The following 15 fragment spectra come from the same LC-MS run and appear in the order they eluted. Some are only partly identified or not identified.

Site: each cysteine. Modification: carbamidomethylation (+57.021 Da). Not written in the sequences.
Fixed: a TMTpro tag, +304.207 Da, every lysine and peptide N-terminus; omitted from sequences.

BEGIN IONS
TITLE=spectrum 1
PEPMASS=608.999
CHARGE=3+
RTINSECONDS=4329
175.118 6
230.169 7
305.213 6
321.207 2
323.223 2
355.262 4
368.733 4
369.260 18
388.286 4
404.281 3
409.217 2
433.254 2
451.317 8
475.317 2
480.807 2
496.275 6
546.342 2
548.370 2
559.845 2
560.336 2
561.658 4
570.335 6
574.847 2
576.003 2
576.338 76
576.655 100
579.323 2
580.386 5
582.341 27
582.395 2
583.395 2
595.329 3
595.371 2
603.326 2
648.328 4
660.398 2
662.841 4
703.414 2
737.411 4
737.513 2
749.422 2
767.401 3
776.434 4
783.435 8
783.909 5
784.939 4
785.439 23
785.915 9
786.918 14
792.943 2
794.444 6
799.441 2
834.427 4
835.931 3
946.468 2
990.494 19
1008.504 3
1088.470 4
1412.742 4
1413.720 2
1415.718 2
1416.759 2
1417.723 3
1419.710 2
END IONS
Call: KPGS[+79.9663]TSAVSFR
How sure: very strong, 98%
Alternatives: none close
Formula: C65[13C]14H132N17[15N]4O25P
Cleavage: one end was not made by the enzyme
Peak labels:
175.118 → y1
409.217 → y3
579.323 → y5
767.401 → y7
1088.470 → y10
737.513 → b1
369.260 → b1^2
1416.759 → b8
990.494 → y10-98
480.807 → b4-98^2
574.847 → b6-98^2
703.414 → b9-98^2
576.338 → parent-98^3
603.326 → parent-17^3
305.213 → whole tag

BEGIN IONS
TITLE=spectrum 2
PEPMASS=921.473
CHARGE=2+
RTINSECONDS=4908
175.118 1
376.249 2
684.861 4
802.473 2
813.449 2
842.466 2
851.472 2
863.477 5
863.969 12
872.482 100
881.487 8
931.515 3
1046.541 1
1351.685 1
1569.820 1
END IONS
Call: APS[+79.9663]RDEGSLLLGSR
How sure: strong, 85%
Alternatives: none close
Formula: C68[13C]7H130N21[15N]2O28P
Peak labels:
175.118 → y1
802.473 → y8
931.515 → y9
1046.541 → y10
376.249 → b1
684.861 → y13-98^2
813.449 → b5-98
872.482 → parent-98^2

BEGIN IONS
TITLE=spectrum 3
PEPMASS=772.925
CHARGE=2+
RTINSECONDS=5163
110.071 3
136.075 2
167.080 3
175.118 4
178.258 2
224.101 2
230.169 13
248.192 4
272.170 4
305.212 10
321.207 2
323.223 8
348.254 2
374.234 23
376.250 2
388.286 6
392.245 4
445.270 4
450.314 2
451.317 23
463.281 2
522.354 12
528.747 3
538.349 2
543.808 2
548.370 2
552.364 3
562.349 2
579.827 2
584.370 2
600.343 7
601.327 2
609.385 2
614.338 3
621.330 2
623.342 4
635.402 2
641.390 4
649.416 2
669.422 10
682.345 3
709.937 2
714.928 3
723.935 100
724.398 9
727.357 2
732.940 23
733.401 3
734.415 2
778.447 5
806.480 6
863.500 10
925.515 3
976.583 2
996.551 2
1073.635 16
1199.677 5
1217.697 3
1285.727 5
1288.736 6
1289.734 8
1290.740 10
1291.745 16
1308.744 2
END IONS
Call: S[+79.9663]PLGHFAK
How sure: very strong, 99%
Alternatives: none close
Formula: C56[13C]14H112N13[15N]4O19P
Peak labels:
451.317 → y1
522.354 → y2
669.422 → y3
806.480 → y4
863.500 → y5
976.583 → y6
1073.635 → y7
682.345 → b3
584.370 → b3-98
641.390 → b4-98
778.447 → b5-98
925.515 → b6-98
996.551 → b7-98
723.935 → parent-98^2
110.071 → imm H
305.212 → whole tag

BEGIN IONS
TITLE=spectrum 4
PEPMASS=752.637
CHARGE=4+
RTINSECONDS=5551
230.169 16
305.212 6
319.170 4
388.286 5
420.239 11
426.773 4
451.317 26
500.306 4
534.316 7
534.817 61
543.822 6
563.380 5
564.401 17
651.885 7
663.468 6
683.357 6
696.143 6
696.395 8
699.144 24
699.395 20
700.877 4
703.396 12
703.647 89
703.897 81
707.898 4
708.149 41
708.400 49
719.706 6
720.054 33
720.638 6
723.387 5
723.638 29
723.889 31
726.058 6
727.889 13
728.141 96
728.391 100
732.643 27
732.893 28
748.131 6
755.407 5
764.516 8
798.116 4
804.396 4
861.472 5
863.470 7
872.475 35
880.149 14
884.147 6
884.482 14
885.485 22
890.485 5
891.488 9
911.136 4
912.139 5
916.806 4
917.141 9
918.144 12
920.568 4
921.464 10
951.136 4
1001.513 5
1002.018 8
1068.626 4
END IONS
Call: unidentified

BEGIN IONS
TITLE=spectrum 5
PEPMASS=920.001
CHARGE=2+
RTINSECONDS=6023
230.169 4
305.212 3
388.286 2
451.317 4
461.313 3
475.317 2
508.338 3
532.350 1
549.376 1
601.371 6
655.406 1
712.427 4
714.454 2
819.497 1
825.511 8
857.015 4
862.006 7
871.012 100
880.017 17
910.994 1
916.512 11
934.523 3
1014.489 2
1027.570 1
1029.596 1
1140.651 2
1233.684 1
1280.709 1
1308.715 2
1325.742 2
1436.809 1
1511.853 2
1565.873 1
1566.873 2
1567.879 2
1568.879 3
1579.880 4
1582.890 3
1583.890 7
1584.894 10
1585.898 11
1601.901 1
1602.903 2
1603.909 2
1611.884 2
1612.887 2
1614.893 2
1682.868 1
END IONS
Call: RAS[+79.9663]LSDIGFGK
How sure: very strong, 99%
Alternatives: none close
Formula: C66[13C]14H134N17[15N]4O25P
Peak labels:
451.317 → y1
508.338 → y2
655.406 → y3
712.427 → y4
825.511 → y5
1027.570 → y7
1140.651 → y8
461.313 → b1
532.350 → b2
1014.489 → b6
1280.709 → y10-98
601.371 → b3-98
714.454 → b4-98
916.512 → b6-98
1029.596 → b7-98
1233.684 → b9-98
871.012 → parent-98^2
910.994 → parent-18^2
305.212 → whole tag

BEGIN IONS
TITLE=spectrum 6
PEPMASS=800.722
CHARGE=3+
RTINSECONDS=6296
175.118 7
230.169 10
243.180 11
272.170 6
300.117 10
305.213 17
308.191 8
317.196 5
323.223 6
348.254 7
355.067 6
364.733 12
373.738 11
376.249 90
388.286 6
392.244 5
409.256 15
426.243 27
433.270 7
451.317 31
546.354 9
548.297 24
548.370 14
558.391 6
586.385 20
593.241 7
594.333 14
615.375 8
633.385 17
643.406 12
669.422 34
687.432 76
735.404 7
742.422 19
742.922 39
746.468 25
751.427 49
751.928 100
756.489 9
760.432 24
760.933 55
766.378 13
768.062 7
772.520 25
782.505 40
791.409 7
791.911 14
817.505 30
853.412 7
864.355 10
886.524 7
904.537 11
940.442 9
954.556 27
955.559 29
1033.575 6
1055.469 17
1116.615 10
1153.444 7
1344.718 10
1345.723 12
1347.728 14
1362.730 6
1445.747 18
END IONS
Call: QISLASETLDSSGDVS[+79.9663]PGPR
How sure: very strong, 99%
Alternatives: none close
Formula: C91[13C]7H164N25[15N]2O40P
Peak labels:
175.118 → y1
272.170 → y2
426.243 → y4
593.241 → y5
864.355 → y8
1153.444 → y11
433.270 → b1
546.354 → b2
633.385 → b3
746.468 → b4
817.505 → b5
904.537 → b6
1033.575 → b7
1362.730 → b10
594.333 → y6-98
766.378 → y8-98
853.412 → y9-98
940.442 → y10-98
1055.469 → y11-98
615.375 → b3-18
886.524 → b6-18
1116.615 → b8-18
1344.718 → b10-18
768.062 → parent-98^3
305.213 → whole tag
1345.723 → b10-18 isotope

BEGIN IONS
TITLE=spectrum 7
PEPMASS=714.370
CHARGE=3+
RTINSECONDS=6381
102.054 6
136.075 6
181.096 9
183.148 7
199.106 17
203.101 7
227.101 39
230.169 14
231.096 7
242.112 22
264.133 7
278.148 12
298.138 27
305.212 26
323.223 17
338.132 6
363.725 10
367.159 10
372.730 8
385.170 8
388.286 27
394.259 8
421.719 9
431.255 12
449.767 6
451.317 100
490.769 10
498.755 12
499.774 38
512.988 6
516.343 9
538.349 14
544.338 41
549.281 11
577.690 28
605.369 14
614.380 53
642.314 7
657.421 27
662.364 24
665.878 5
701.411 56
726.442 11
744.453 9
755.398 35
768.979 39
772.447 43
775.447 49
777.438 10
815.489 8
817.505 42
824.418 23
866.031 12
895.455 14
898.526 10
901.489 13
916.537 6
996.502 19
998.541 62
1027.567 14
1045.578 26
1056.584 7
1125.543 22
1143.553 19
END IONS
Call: GS[+79.9663]ILSATEPEASYK
How sure: very strong, 98%
Alternatives: none close
Formula: C79[13C]14H152N17[15N]4O33P
Peak labels:
451.317 → y1
614.380 → y2
701.411 → y3
772.447 → y4
901.489 → y5
998.541 → y6
499.774 → y6^2
642.314 → b3
755.398 → b4
1143.553 → b8
490.769 → y6-18^2
431.255 → b2-98
544.338 → b3-98
657.421 → b4-98
744.453 → b5-98
824.418 → b5-18
815.489 → b6-98
895.455 → b6-18
916.537 → b7-98
996.502 → b7-18
1045.578 → b8-98
1125.543 → b8-18
199.106 → EP-28 internal
203.101 → TE-28 internal
227.101 → EP internal
231.096 → TE internal
298.138 → PEA internal
385.170 → PEAS internal
102.054 → imm E
136.075 → imm Y
305.212 → whole tag

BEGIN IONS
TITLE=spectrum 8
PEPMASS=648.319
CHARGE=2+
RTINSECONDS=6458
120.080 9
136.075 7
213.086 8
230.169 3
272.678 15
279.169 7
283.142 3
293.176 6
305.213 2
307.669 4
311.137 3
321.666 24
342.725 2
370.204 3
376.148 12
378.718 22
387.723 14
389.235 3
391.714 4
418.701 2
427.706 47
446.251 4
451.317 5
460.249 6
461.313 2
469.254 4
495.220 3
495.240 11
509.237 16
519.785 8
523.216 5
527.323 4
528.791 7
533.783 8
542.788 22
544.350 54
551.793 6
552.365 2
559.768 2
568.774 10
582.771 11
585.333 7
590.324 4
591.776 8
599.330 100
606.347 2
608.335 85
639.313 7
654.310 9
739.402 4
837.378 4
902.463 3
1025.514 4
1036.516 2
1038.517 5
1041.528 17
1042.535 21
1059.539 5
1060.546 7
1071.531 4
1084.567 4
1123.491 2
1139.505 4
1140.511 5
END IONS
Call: RT[+79.9663]PDYFL
How sure: very strong, 98%
Alternatives: none close
Formula: C51[13C]7H88N11[15N]2O18P
Peak labels:
279.169 → y2
654.310 → y5
461.313 → b1
427.706 → b4^2
509.237 → b5^2
582.771 → b6^2
544.350 → b2-98
837.378 → b4-17
378.718 → b4-98^2
418.701 → b4-18^2
460.249 → b5-98^2
533.783 → b6-98^2
599.330 → parent-98^2
639.313 → parent-18^2
213.086 → PD internal
283.142 → YF-28 internal
311.137 → YF internal
376.148 → PDY internal
523.216 → PDYF internal
120.080 → imm F
136.075 → imm Y
305.213 → whole tag

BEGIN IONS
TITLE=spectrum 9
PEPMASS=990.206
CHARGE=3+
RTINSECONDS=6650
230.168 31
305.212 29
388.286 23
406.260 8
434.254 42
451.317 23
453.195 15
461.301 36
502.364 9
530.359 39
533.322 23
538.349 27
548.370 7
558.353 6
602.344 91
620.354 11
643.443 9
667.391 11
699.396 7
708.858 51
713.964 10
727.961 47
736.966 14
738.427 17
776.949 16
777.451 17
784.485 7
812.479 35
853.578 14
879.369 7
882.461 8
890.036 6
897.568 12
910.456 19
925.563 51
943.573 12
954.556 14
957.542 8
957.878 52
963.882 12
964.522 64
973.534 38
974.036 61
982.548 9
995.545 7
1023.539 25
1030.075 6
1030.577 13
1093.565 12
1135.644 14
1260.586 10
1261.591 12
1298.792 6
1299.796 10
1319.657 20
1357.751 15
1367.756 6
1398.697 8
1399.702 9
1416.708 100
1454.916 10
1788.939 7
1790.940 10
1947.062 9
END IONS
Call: EVS[+79.9663]PLLPKPPEEPEAESK
How sure: strong, 85%
Alternatives: none close
Formula: C112[13C]21H218N23[15N]6O43P
Peak labels:
451.317 → y1
538.349 → y2
667.391 → y3
738.427 → y4
964.522 → y6
1093.565 → y7
1319.657 → y9
1416.708 → y10
708.858 → y10^2
973.534 → y12^2
1030.075 → y13^2
434.254 → b1
533.322 → b2
910.456 → b5
1023.539 → b6
776.949 → b8^2
1398.697 → y10-18
602.344 → b3-98
699.396 → b4-98
812.479 → b5-98
925.563 → b6-98
1454.916 → b8-98
727.961 → b8-98^2
406.260 → a1
882.461 → a5
995.545 → a6
957.542 → parent-98^3
453.195 → PPEE internal
502.364 → PK-28 internal
530.359 → PK internal
643.443 → LPK internal
853.578 → PLLPK internal
982.548 → PKPPEE internal
305.212 → whole tag
777.451 → b8^2 isotope
974.036 → y12^2 isotope
1030.577 → y13^2 isotope
1399.702 → y10-18 isotope

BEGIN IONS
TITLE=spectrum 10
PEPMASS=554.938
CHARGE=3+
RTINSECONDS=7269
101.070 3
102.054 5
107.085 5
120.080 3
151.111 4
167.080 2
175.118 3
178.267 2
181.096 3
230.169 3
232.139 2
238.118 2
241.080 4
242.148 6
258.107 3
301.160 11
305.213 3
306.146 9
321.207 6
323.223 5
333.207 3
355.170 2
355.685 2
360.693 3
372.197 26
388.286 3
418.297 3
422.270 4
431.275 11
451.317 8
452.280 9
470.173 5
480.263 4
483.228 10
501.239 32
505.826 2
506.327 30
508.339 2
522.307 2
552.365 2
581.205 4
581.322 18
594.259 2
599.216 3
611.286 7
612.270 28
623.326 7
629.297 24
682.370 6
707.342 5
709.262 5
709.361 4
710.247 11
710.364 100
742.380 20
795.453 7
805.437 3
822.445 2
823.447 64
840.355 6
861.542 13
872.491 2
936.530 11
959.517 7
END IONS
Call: FEEILQEAGS[+79.9663]R
How sure: very strong, 98%
Alternatives: none close
Formula: C63[13C]7H113N16[15N]2O26P
Peak labels:
175.118 → y1
470.173 → y4
599.216 → y5
840.355 → y7
452.280 → b1
581.322 → b2
710.364 → b3
823.447 → b4
936.530 → b5
301.160 → y3-98
372.197 → y4-98
501.239 → y5-98
581.205 → y5-18
629.297 → y6-98
709.262 → y6-18
710.247 → y6-17
742.380 → y7-98
805.437 → b4-18
682.370 → a3
795.453 → a4
242.148 → LQ internal
258.107 → QE internal
101.070 → imm Q
102.054 → imm E
120.080 → imm F
305.213 → whole tag

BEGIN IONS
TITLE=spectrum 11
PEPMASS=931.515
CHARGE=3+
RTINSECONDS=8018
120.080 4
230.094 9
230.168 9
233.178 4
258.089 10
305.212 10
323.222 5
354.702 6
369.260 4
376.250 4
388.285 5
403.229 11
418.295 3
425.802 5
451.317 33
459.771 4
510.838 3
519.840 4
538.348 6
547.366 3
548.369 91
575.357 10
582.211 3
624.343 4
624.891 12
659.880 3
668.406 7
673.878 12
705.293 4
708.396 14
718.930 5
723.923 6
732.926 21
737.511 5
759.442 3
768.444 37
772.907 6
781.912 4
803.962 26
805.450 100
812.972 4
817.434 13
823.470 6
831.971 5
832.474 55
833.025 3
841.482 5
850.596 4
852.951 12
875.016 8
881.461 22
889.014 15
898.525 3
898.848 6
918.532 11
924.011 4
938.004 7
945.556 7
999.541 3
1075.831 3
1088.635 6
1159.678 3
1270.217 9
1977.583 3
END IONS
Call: KIS[+79.9663]TEVSEAAGLLPCPK
How sure: weak, 60%
Alternatives: KIST[+79.9663]EVSEAAGLLPCPK [weak, 40%]
The fragments leave the site open.
Peak labels (first sequence):
451.317 → y1
548.369 → y2
708.396 → y3
354.702 → y3^2
805.450 → y4
403.229 → y4^2
918.532 → y5
459.771 → y5^2
1088.635 → y7
1159.678 → y8
737.511 → b1
369.260 → b1^2
850.596 → b2
425.802 → b2^2
624.343 → b5^2
673.878 → b6^2
781.912 → b8^2
817.434 → b9^2
852.951 → b10^2
881.461 → b11^2
938.004 → b12^2
510.838 → b4-98^2
575.357 → b5-98^2
624.891 → b6-98^2
668.406 → b7-98^2
732.926 → b8-98^2
772.907 → b8-18^2
768.444 → b9-98^2
803.962 → b10-98^2
832.474 → b11-98^2
889.014 → b12-98^2
945.556 → b13-98^2
898.848 → parent-98^3
230.094 → PC-28 internal
258.089 → PC internal
305.212 → whole tag

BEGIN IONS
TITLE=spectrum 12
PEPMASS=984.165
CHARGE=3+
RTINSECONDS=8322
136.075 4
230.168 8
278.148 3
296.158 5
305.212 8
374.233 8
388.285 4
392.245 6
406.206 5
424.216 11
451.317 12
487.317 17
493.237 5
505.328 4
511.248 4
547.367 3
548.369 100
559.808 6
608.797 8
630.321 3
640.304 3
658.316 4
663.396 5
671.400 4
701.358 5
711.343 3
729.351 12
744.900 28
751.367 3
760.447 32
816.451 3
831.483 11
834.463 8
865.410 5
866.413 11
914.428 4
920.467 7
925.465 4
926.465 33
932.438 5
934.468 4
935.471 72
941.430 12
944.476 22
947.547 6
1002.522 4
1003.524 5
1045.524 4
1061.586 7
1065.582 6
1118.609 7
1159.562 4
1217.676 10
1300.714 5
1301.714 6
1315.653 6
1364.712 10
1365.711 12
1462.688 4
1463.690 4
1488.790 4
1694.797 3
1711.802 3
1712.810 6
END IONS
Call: SLPS[+79.9663]YLNGVM[+15.9949]PPTQSFAPDPK
How sure: moderate, 80%
Alternatives: S[+79.9663]LPSYLNGVM[+15.9949]PPTQSFAPDPK [very weak, 10%]
The fragments leave the site open.
Peak labels (first sequence):
451.317 → y1
548.369 → y2
663.396 → y3
760.447 → y4
831.483 → y5
1065.582 → y7
1488.790 → y11
744.900 → y11^2
392.245 → b1
505.328 → b2
932.438 → b5
1045.524 → b6
1159.562 → b7
1315.653 → b9
1462.688 → b10
944.476 → y15-18^2
487.317 → b2-18
671.400 → b4-98
751.367 → b4-18
834.463 → b5-98
914.428 → b5-18
947.547 → b6-98
1061.586 → b7-98
1118.609 → b8-98
1217.676 → b9-98
1364.712 → b10-98
278.148 → PPT-18 internal
296.158 → PPT internal
424.216 → PPTQ internal
511.248 → PPTQS internal
658.316 → PPTQSF internal
136.075 → imm Y
305.212 → whole tag
1365.711 → b10-98 isotope
1463.690 → b10 isotope

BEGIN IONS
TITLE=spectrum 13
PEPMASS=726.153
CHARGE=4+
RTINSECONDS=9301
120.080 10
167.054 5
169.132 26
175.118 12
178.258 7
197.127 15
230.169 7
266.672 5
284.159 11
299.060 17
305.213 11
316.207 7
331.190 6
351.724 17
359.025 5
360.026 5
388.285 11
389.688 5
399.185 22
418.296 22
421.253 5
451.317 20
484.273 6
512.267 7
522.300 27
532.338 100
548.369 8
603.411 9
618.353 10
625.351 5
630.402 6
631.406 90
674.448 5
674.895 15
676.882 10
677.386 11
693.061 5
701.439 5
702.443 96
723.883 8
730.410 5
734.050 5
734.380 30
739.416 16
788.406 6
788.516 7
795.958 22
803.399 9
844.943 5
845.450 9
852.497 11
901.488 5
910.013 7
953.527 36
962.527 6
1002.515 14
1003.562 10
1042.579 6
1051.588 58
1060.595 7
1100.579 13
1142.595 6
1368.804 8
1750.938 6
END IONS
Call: LNVAPVSDIIEIKS[+79.9663]PDTFVR
How sure: very strong, 99%
Alternatives: none close
Formula: C116[13C]14H216N27[15N]4O40P
Peak labels:
175.118 → y1
421.253 → y3
522.300 → y4
734.380 → y6
723.883 → y9^2
788.406 → y10^2
844.943 → y11^2
901.488 → y12^2
1002.515 → y14^2
1100.579 → y16^2
734.050 → y16^3
418.296 → b1
532.338 → b2
631.406 → b3
702.443 → b4
803.399 → y7-98
618.353 → y8-98^2
674.895 → y9-98^2
739.416 → y10-98^2
795.958 → y11-98^2
852.497 → y12-98^2
910.013 → y13-98^2
953.527 → y14-98^2
1051.588 → y16-98^2
603.411 → a3
674.448 → a4
169.132 → PV-28 internal
197.127 → PV internal
284.159 → PVS internal
399.185 → PVSD internal
512.267 → PVSDI internal
625.351 → PVSDII internal
788.516 → IEIK internal
120.080 → imm F
305.213 → whole tag
845.450 → y11^2 isotope

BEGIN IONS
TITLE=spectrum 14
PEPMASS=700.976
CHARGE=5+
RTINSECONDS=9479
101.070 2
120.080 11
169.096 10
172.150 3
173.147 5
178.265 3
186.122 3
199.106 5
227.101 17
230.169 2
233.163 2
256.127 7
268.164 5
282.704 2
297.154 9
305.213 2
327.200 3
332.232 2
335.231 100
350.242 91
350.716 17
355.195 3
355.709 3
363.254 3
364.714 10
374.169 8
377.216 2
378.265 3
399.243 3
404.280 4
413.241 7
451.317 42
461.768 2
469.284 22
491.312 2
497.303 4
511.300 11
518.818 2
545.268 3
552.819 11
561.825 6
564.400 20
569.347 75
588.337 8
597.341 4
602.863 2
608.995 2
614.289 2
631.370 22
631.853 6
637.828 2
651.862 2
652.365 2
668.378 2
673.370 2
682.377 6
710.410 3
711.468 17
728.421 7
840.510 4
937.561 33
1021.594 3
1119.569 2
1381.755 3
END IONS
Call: VSAS[+79.9663]PPPVTASTPAQFTSVSPAVPEFLK
How sure: strong, 85%
Alternatives: none close
Formula: C145[13C]14H253N32[15N]4O49P
Peak labels:
451.317 → y1
564.400 → y2
282.704 → y2^2
711.468 → y3
840.510 → y4
937.561 → y5
469.284 → y5^2
518.818 → y6^2
602.863 → y8^2
404.280 → b1
491.312 → b2
1119.569 → b8
631.370 → b4-98
728.421 → b5-98
1021.594 → b8-98
1381.755 → b12-98
256.127 → SPA internal
268.164 → PAV internal
297.154 → PAQ internal
355.195 → VSPA internal
374.169 → PEF internal
545.268 → PAQFT internal
101.070 → imm Q
120.080 → imm F
305.213 → whole tag

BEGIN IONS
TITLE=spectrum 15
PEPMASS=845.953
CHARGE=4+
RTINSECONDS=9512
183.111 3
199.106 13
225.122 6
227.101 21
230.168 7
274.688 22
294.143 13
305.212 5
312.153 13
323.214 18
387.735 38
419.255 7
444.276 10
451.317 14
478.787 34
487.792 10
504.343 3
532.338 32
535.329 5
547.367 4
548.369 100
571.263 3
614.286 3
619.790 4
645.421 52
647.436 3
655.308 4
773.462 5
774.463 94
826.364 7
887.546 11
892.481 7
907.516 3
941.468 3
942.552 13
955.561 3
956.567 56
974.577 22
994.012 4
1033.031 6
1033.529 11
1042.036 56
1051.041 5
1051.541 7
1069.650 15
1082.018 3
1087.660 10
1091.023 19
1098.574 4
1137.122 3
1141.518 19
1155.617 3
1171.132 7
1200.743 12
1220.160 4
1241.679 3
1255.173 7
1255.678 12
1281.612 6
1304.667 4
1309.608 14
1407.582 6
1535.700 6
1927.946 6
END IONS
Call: NLIELSLLPSDTGRPDVFS[+79.9663]PAPEPK
How sure: strong, 85%
Alternatives: none close
Formula: C137[13C]14H245N32[15N]4O48P
Peak labels:
451.317 → y1
548.369 → y2
274.688 → y2^2
387.735 → y4^2
942.552 → y6
941.468 → y14^2
1091.023 → y17^2
419.255 → b1
532.338 → b2
645.421 → b3
774.463 → b4
887.546 → b5
974.577 → b6
1087.660 → b7
1200.743 → b8
907.516 → b14^2
892.481 → y14-98^2
1042.036 → y17-98^2
1082.018 → y17-18^2
1098.574 → y18-98^2
956.567 → b6-18
1069.650 → b7-18
1171.132 → b19-98^2
1255.173 → b21-98^2
504.343 → a2
199.106 → PE-28 internal
227.101 → PE internal
312.153 → PDV internal
614.286 → PSDTGR internal
305.212 → whole tag
1255.678 → b21-98^2 isotope

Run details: Recorded for this sample: fraction: 6. The digesting enzyme was trypsin. The spectra were recorded with HCD fragmentation.